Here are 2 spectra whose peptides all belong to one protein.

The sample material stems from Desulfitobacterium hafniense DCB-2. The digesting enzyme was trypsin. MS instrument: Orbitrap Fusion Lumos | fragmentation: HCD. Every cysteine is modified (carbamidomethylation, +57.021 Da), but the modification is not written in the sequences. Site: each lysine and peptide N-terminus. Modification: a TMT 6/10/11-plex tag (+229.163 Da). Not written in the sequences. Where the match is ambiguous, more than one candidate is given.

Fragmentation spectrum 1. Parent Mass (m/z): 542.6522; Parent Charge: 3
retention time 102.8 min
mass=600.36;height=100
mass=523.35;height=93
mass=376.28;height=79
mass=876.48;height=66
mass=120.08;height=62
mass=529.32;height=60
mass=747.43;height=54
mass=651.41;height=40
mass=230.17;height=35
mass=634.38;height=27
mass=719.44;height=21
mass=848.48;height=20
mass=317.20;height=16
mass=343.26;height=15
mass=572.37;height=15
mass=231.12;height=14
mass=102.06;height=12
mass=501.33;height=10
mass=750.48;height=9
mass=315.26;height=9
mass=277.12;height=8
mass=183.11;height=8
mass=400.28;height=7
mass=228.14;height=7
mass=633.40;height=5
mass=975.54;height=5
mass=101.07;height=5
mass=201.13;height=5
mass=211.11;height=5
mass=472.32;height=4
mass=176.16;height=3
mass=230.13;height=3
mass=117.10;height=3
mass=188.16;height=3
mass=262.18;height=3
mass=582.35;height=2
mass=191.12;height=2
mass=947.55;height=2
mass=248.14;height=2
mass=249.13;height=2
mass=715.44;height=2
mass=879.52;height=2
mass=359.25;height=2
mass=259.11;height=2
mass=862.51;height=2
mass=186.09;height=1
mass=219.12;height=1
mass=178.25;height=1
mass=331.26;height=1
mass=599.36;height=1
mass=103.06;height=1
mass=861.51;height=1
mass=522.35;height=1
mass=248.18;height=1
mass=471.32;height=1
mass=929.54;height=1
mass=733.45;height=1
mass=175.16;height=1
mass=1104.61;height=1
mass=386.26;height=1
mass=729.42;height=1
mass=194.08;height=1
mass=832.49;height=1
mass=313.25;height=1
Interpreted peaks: 101.07 imm Q; 102.06 imm E; 120.08 imm F; 191.12 AF-28 internal; 219.12 AF internal; 228.14 VQ internal; 230.17 intact tag; 249.13 FE-28 internal; 259.11 FE-18 internal; 262.18 y2^2; 277.12 FE internal; 315.26 a1; 343.26 b1; 359.25 y1-17; 376.28 y1; 400.28 b2; 501.33 a3; 523.35 y2; 529.32 b3; 572.37 a4; 582.35 b4-18; 600.36 b4; 633.40 y3-18; 634.38 y3-17; 651.41 y3; 719.44 a5; 729.42 b5-18; 733.45 y4-17; 747.43 b5; 750.48 y4; 848.48 a6; 861.51 y5-18; 876.48 b6; 879.52 y5; 947.55 a7; 975.54 b7
Best hit: IGEAFEVQFK
How sure: 99%

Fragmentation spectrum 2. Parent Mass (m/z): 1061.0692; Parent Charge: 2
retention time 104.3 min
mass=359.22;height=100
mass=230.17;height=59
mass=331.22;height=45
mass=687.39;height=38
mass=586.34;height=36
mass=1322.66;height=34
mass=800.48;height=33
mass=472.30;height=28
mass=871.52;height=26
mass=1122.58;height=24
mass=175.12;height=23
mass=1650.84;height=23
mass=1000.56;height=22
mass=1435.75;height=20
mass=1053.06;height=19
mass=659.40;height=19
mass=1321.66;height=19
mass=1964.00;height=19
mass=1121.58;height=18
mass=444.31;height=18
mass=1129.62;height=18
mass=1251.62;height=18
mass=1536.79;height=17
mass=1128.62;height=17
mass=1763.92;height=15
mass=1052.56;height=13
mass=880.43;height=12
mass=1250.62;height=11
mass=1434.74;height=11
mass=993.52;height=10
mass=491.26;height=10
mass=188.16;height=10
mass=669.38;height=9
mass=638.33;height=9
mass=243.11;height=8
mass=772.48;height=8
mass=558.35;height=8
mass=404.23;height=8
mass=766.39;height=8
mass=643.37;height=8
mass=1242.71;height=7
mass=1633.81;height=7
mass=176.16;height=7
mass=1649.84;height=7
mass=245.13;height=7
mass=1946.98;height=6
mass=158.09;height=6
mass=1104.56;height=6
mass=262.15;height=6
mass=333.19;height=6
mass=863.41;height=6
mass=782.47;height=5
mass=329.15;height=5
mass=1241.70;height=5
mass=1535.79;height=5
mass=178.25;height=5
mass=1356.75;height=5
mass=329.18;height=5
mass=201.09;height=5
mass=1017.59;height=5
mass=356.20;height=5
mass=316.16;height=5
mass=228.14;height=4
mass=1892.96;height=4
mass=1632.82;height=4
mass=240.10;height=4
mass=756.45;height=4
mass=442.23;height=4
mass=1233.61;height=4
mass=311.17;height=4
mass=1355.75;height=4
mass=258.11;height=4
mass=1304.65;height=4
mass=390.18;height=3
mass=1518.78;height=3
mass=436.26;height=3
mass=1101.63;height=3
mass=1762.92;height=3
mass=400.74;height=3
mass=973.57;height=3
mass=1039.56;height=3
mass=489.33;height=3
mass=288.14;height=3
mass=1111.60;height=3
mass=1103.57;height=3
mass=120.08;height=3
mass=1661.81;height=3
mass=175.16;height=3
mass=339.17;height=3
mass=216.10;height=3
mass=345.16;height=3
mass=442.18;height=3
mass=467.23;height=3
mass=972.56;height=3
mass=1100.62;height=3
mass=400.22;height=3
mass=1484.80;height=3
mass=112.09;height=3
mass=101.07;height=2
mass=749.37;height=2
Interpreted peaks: 101.07 imm Q; 112.09 imm R-17; 120.08 imm F; 158.09 y1-17; 175.12 y1; 201.09 AE internal; 216.10 NT internal; 228.14 IN internal; 230.17 intact tag; 240.10 EQ-18 internal; 243.11 NQ internal; 245.13 y2-17; 258.11 EQ internal; 262.15 y2; 311.17 INT-18 internal; 316.16 y3-17; 329.15 AEQ internal; 329.18 INT internal; 331.22 a1; 333.19 y3; 356.20 QLN internal; 359.22 b1; 390.18 NQF internal; 400.22 NTLA internal; 404.23 y4; 442.23 LAEQ internal; 444.31 a2; 472.30 b2; 491.26 y5; 558.35 a3; 586.34 b3; 638.33 y6; 659.40 a4; 669.38 b4-18; 687.39 b4; 749.37 y7-17; 766.39 y7; 772.48 a5; 782.47 b5-18; 800.48 b5; 863.41 y8-17; 871.52 b6; 880.43 y8; 972.56 a7; 973.57 a7 iso1; 993.52 y9; 1000.56 b7; 1052.56 prec-17^2; 1053.06 prec-17^2 iso1; 1100.62 a8; 1101.63 a8 iso1; 1103.57 y10-18; 1104.56 y10-17; 1111.60 b8-17; 1121.58 y10; 1122.58 y10 iso1; 1128.62 b8; 1129.62 b8 iso1; 1241.70 b9; 1242.71 b9 iso1; 1250.62 y11; 1321.66 y12; 1355.75 b10; 1356.75 b10 iso1; 1434.74 y13; 1535.79 y14; 1632.82 y15-17; 1633.81 y15-17 iso1; 1649.84 y15; 1762.92 y16
Best hit: EINTLAEQLNQFSAASR
How sure: 99%

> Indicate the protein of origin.
Methyl-accepting chemotaxis sensory transducer (Dhaf_0686, B8FVW4).

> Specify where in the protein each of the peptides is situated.
IGEAFEVQFK (101-110), EINTLAEQLNQFSAASR (342-358).

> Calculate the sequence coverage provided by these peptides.
They cover 6% of the protein, 27 of its 425 residues.